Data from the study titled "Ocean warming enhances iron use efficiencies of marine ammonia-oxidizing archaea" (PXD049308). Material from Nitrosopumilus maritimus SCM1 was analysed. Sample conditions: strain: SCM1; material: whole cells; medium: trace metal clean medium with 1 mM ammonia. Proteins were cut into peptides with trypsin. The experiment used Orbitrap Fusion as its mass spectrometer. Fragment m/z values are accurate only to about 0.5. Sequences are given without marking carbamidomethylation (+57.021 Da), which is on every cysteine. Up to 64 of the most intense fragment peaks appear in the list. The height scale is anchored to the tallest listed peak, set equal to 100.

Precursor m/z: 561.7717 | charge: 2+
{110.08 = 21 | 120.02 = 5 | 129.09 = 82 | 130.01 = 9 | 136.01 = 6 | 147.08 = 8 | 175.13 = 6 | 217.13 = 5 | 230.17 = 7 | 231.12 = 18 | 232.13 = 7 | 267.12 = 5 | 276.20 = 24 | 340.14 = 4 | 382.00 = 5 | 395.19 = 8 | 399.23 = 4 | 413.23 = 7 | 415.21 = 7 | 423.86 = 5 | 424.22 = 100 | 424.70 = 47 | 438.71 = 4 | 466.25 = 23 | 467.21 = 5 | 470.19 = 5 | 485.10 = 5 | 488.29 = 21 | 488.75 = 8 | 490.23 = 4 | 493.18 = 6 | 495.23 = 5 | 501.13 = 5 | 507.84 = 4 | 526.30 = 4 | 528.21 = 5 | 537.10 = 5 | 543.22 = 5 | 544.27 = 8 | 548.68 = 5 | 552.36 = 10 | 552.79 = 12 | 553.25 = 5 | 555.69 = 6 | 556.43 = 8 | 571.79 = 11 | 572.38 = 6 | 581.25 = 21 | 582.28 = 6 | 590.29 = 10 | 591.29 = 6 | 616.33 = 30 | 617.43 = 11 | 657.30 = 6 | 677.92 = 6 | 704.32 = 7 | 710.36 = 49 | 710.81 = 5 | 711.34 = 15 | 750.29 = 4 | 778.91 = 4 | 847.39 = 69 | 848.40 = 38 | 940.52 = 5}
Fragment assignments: 175.13 y1; 232.13 y2; 466.25 y4; 581.25 y5; 710.36 y6; 847.39 y7; 424.22 y7++; 488.29 y8++; 276.20 b2; 413.23 b3; 657.30 b5; 395.19 b3-H2O; 552.79 p-H2O++; 110.08 Imm-H; 136.01 Imm-Y; 467.21 y4 13C; 582.28 y5 13C; 848.40 y7 13C
Sequence: FKHEDYAGR
ID confidence: 99%
Formula: C50H71N15O15; Precursor error: +3.1 ppm; Share of listed intensity explained: 49%; Backbone bonds with an ion: 7 of 8; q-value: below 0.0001; From protein: Phosphoglycerate mutase (Nmar_0537, A9A220); Protein positions: 73-81; Measured neutral mass: 1121.529 Da